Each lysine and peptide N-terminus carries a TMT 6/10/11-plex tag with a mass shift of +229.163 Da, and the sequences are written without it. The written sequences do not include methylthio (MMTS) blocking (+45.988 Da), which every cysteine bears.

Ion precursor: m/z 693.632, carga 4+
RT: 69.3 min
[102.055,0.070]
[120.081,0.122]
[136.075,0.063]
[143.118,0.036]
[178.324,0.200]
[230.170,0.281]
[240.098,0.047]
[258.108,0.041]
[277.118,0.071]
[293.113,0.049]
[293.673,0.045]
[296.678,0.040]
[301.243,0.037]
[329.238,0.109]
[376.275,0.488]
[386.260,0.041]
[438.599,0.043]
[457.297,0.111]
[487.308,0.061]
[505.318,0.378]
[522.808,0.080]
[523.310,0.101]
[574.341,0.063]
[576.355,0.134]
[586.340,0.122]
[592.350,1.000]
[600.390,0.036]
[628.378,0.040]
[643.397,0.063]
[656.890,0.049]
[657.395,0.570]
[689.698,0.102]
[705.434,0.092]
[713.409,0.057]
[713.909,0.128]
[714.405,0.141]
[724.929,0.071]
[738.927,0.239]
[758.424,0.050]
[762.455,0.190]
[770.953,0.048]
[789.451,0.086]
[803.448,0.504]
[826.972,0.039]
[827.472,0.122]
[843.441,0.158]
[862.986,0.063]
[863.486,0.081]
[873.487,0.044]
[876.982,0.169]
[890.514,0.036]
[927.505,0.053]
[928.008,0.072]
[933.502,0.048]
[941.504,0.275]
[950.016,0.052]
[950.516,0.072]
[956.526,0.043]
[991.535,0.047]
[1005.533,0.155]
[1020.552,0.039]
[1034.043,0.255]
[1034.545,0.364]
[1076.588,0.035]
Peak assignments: 102.055 E immonium, 120.081 F immonium, 136.075 Y immonium, 230.170 whole tag, 240.098 int. QE-H2O, 258.108 int. QE, 277.118 int. EF, 293.113 int. YE, 296.678 y3++, 301.243 a1+, 329.238 b1+, 376.275 y1+, 457.297 b2+, 487.308 y2-H2O+, 505.318 y2+, 574.341 y3-H2O+, 586.340 b3+, 592.350 y3+, 600.390 int. ELK, 657.395 b7++, 705.434 y4+, 714.405 b4+, 738.927 b8++, 762.455 y5+, 803.448 b9++, 843.441 b5+, 873.487 y6-NH3+, 876.982 b10++, 890.514 y6+, 941.504 b11++, 956.526 b6+, 1005.533 b12++, 1020.552 y13-H2O++, 1034.043 b13++, 1034.545 b13++ iso1
Sequences that fit:
1) VQEQELKYEFEQGLSEK [99%]
Mods: only the fixed ones; Calculated monoisotopic mass: 2770.4998 Da; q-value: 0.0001; Source protein: MICOS complex subunit Mic60 (Immt, Q8CAQ8); Protein positions: 499-515; Taxon: Mus musculus; Measured neutral mass: 2770.499 Da; Residues whose order the peaks leave open: none

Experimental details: The material is from Mus musculus. Digest: trypsin. Mass spectrometer used: Orbitrap Fusion Lumos.